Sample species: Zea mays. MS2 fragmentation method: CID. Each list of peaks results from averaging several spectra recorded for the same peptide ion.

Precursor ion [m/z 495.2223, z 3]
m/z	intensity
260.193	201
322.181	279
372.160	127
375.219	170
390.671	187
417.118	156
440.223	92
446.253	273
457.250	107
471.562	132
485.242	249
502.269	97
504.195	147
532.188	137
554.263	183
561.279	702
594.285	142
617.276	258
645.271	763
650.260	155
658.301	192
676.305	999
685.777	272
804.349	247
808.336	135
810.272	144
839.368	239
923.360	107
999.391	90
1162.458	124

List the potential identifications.
1) LAHYC[+57.0215]YDDADLK	very high, 99%

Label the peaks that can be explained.
  260.19 y2
  322.18 b3
  372.16 int. AHY
  375.22 y3
  417.12 int. DDAD
  446.25 y4
  457.25 a4
  485.24 b4
  532.19 int. AHYC[+57.0215]
  561.28 y5
  617.28 a5
  645.27 b5
  650.26 y10++
  658.30 y6-H2O
  676.31 y6
  685.78 y11++
  808.34 b6
  839.37 y7
  923.36 b7
  999.39 y8
  1162.46 y9